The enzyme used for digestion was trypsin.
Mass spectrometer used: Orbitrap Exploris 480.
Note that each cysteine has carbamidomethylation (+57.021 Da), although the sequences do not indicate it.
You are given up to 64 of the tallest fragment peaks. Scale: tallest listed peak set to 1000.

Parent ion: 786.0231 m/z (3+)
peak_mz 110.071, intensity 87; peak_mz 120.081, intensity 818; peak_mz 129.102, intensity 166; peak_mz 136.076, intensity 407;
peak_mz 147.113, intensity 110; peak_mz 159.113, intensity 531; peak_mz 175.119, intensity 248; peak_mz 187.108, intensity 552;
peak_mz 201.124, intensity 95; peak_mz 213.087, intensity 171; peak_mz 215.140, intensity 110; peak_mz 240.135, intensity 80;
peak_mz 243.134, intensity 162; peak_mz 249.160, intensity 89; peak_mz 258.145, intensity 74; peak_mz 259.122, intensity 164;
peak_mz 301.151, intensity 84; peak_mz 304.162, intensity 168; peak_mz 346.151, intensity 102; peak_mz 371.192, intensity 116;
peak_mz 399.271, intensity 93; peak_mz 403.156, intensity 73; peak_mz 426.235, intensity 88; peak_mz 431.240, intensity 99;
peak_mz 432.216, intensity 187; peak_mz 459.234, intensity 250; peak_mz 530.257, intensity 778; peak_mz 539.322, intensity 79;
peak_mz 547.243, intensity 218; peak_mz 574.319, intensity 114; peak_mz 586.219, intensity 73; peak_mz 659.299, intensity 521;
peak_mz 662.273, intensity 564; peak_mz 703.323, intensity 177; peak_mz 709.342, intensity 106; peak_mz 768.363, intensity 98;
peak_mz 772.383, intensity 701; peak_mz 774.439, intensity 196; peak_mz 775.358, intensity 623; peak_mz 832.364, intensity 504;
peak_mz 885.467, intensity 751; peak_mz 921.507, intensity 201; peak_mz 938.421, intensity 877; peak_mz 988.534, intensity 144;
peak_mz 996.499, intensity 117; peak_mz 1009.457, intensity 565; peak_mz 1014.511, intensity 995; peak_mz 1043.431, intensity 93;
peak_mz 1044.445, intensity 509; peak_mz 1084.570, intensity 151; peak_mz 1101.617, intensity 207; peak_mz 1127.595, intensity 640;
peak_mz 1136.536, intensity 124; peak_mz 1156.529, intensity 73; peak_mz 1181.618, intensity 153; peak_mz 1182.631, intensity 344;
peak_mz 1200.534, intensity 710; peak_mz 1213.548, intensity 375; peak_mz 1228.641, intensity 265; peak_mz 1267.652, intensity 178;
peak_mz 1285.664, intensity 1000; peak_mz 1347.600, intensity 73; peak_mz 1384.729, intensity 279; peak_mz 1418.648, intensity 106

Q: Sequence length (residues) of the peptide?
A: 20 residues.

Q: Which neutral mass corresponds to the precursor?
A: Applying (m/z − 1.00728) × 3 yields 2355.047 Da.

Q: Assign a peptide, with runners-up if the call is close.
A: (pyro)-QPHLPM(ox)EPDVGFAYIDDQER - 99%

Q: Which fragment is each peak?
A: 175.119 [y1], 304.162 [y2], 432.216 [y3], 547.243 [y4], 662.273 [y5], 775.358 [y6], 938.421 [y7], 1009.457 [y8], 1156.529 [y9], 1213.548 [y10], 346.151 [b3], 459.234 [b4], 703.323 [b6], 832.364 [b7], 1044.445 [b9], 1200.534 [b11], 1347.600 [b12], 1418.648 [b13], 768.363 [b7-64], 1136.536 [b11-64], 431.240 [a4], 213.087 [int. PD], 586.219 [int. PM(ox)EPD], 110.071 [immonium H], 120.081 [immonium F], 136.076 [immonium Y]

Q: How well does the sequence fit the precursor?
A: Calculation gives m/z 786.0232, hence an error of -0.1 ppm.

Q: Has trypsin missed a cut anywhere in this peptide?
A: Zero.